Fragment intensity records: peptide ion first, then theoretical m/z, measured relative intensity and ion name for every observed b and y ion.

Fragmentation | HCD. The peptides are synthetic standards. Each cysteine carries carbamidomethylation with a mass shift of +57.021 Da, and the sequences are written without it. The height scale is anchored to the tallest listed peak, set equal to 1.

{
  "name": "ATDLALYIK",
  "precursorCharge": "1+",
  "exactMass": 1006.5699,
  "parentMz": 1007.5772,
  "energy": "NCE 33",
  "mass": [147.113, 173.092, 260.197, 288.119, 401.203, 423.260, 472.240, 536.344, 585.324, 607.381, 720.465, 748.388, 835.492, 861.472],
  "h": [0.18, 0.03, 0.22, 0.39, 0.52, 0.52, 1.00, 0.32, 0.54, 0.14, 0.09, 0.20, 0.03, 0.03],
  "annotation": ["y1+", "b2+", "y2+", "b3+", "b4+", "y3+", "b5+", "y4+", "b6+", "y5+", "y6+", "b7+", "y7+", "b8+"]
}

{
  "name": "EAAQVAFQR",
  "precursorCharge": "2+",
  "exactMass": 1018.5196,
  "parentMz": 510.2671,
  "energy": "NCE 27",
  "mass": [175.119, 201.087, 272.124, 303.178, 374.709, 400.183, 410.227, 450.246, 499.251, 521.283, 620.352, 748.410, 819.447, 890.484],
  "h": [0.07, 0.17, 0.05, 0.12, 0.05, 0.09, 0.04, 0.32, 0.04, 1.00, 0.65, 0.20, 0.19, 0.01],
  "annotation": ["y1+", "b2+", "b3+", "y2+", "y6++", "b4+", "y7++", "y3+", "b5+", "y4+", "y5+", "y6+", "y7+", "y8+"]
}

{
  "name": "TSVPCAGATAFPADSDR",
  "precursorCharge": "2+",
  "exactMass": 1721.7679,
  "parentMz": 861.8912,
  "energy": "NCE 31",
  "mass": [175.119, 189.087, 288.155, 290.146, 377.178, 492.205, 563.242, 616.276, 660.295, 669.791, 718.317, 767.851, 807.363, 878.400, 979.448, 1050.485, 1107.506, 1160.541, 1178.544, 1338.574, 1435.627],
  "h": [0.25, 0.12, 0.02, 0.02, 0.42, 0.05, 0.04, 0.01, 0.96, 0.04, 1.00, 0.05, 0.50, 0.44, 0.68, 0.25, 0.86, 0.05, 0.81, 0.28, 0.73],
  "annotation": ["y1+", "b2+", "b3+", "y2+", "y3+", "y4+", "y5+", "b6+", "y6+", "y13++", "y14++", "y15++", "y7+", "y8+", "y9+", "y10+", "y11+", "b12+", "y12+", "y13+", "y14+"]
}

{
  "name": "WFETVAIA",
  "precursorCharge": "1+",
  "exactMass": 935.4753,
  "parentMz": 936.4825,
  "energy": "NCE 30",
  "mass": [203.139, 334.155, 463.198, 564.245, 663.314, 734.351, 847.435],
  "h": [0.07, 1.00, 0.74, 0.44, 0.21, 0.27, 0.09],
  "annotation": ["y2+", "b2+", "b3+", "b4+", "b5+", "b6+", "b7+"]
}

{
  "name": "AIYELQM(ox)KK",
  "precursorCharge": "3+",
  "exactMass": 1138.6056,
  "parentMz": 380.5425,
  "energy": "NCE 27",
  "mass": [147.113, 185.128, 275.208, 332.197, 396.718, 422.243, 478.250, 550.302, 663.386, 792.428, 955.492],
  "h": [0.18, 0.29, 0.18, 0.21, 0.15, 0.35, 0.62, 0.24, 1.00, 0.53, 0.09],
  "annotation": ["y1+", "b2+", "y2+", "y5++", "y6++", "y3+", "y7++", "y4+", "y5+", "y6+", "y7+"]
}

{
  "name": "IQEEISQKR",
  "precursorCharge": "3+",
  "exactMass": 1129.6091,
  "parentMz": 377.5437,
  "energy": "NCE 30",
  "mass": [175.119, 242.150, 259.656, 303.214, 316.198, 371.193, 380.719, 431.272, 445.241, 509.270, 518.305, 631.389, 760.431, 889.474],
  "h": [0.22, 0.07, 0.11, 0.13, 0.15, 0.01, 0.07, 0.17, 0.08, 0.04, 1.00, 0.36, 0.28, 0.07],
  "annotation": ["y1+", "b2+", "y4++", "y2+", "y5++", "b3+", "y6++", "y3+", "y7++", "y8++", "y4+", "y5+", "y6+", "y7+"]
}

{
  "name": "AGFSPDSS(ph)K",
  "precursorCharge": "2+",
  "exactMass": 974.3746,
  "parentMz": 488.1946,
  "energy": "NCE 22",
  "mass": [129.066, 147.113, 276.134, 307.115, 350.631, 363.166, 401.143, 424.165, 452.676, 460.219, 516.170, 613.223, 700.255, 847.323, 904.345],
  "h": [0.10, 0.06, 0.26, 0.07, 0.04, 0.26, 0.02, 0.37, 0.08, 0.03, 0.03, 1.00, 0.84, 0.18, 0.16],
  "annotation": ["b2+", "y1+", "b3+", "y5++", "y6++", "b4+", "y3+", "y7++", "y8++", "b5+", "y4+", "y5+", "y6+", "y7+", "y8+"]
}

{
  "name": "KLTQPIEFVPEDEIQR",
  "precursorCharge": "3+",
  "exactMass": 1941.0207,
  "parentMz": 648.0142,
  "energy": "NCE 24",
  "mass": [175.119, 405.740, 416.262, 443.717, 471.293, 479.274, 493.251, 528.808, 545.304, 660.331, 681.429, 736.375, 789.374, 810.472, 886.427, 957.540, 985.495, 1056.609, 1132.563, 1261.606],
  "h": [0.01, 0.05, 0.02, 0.98, 0.04, 0.14, 0.05, 0.08, 0.02, 0.08, 0.02, 0.01, 0.06, 0.16, 1.00, 0.40, 0.02, 0.32, 0.01, 0.01],
  "annotation": ["y1+", "b7++", "y3+", "y7++", "b4+", "b8++", "y8++", "b9++", "y4+", "y5+", "b6+", "y12++", "y6+", "b7+", "y7+", "b8+", "y8+", "b9+", "y9+", "y10+"]
}

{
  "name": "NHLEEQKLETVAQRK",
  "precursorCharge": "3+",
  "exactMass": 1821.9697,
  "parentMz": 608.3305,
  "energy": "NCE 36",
  "mass": [147.113, 252.109, 301.193, 365.193, 431.272, 494.236, 502.310, 536.827, 601.378, 623.278, 702.426, 729.899, 751.337, 786.441, 831.468, 879.432, 944.552, 1072.647],
  "h": [0.13, 0.99, 0.04, 0.34, 0.07, 0.22, 0.42, 0.04, 0.36, 0.20, 0.81, 0.12, 0.25, 0.28, 1.00, 0.05, 0.55, 0.05],
  "annotation": ["y1+", "b2+", "y5++", "b3+", "y3+", "b4+", "y4+", "y9++", "y5+", "b5+", "y6+", "y12++", "b6+", "y13++", "y7+", "b7+", "y8+", "y9+"]
}

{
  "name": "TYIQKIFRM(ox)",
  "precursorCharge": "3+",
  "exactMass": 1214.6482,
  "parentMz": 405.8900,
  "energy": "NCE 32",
  "mass": [166.053, 265.118, 322.154, 355.705, 378.202, 419.734, 469.223, 476.276, 525.808, 557.807, 582.307, 710.402, 838.460],
  "h": [0.09, 0.24, 0.13, 0.18, 0.04, 0.11, 0.79, 0.21, 0.05, 0.12, 0.77, 1.00, 0.33],
  "annotation": ["y1+", "b2+", "y2+", "y5++", "b3+", "y6++", "y3+", "y7++", "b8++", "y8++", "y4+", "y5+", "y6+"]
}

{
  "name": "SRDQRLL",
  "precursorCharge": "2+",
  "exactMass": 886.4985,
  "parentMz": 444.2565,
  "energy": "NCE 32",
  "mass": [132.102, 244.140, 245.186, 322.167, 359.167, 378.709, 400.741, 401.287, 487.226, 529.346, 644.373],
  "h": [0.17, 0.11, 0.10, 0.52, 1.00, 0.11, 0.05, 0.06, 0.12, 0.98, 0.50],
  "annotation": ["y1+", "b2+", "y2+", "b5++", "b3+", "b6++", "y6++", "y3+", "b4+", "y4+", "y5+"]
}

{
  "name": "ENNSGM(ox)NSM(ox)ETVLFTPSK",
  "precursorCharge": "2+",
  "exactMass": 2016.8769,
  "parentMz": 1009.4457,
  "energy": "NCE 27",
  "mass": [147.113, 234.145, 244.093, 331.198, 358.136, 432.245, 445.168, 502.189, 579.314, 649.225, 692.398, 758.855, 763.268, 787.365, 791.466, 830.881, 850.300, 887.903, 892.514, 944.924, 1021.556, 1126.378, 1168.592, 1227.425, 1255.624, 1326.494, 1369.667, 1439.578, 1516.702, 1573.724, 1586.646, 1660.756, 1687.694],
  "h": [0.03, 0.06, 0.06, 1.00, 0.04, 0.74, 0.04, 0.01, 0.33, 0.03, 0.41, 0.02, 0.02, 0.02, 0.09, 0.03, 0.01, 0.07, 0.11, 0.02, 0.08, 0.02, 0.08, 0.02, 0.14, 0.04, 0.16, 0.04, 0.04, 0.09, 0.03, 0.05, 0.03],
  "annotation": ["y1+", "y2+", "b2+", "y3+", "b3+", "y4+", "b4+", "b5+", "y5+", "b6+", "y6+", "y13++", "b7+", "y14++", "y7+", "y15++", "b8+", "y16++", "y8+", "y17++", "y9+", "b10+", "y10+", "b11+", "y11+", "b12+", "y12+", "b13+", "y13+", "y14+", "b14+", "y15+", "b15+"]
}

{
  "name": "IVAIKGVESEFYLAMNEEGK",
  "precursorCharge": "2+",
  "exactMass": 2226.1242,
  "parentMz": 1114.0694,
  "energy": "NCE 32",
  "mass": [147.113, 204.134, 213.160, 284.197, 333.177, 397.281, 462.219, 576.262, 582.397, 681.466, 707.303, 778.340, 891.424, 915.933, 972.475, 1007.993, 1054.487, 1057.527, 1201.556, 1417.630, 1546.673, 1702.763, 1830.858],
  "h": [0.08, 0.13, 0.32, 1.00, 0.11, 0.18, 0.13, 0.24, 0.18, 0.08, 0.24, 0.32, 0.24, 0.32, 0.13, 0.08, 0.26, 0.08, 0.18, 0.21, 0.32, 0.45, 0.16],
  "annotation": ["y1+", "y2+", "b2+", "b3+", "y3+", "b4+", "y4+", "y5+", "b6+", "b7+", "y6+", "y7+", "y8+", "y16++", "y17++", "y18++", "y9+", "y19++", "y10+", "y12+", "y13+", "y15+", "y16+"]
}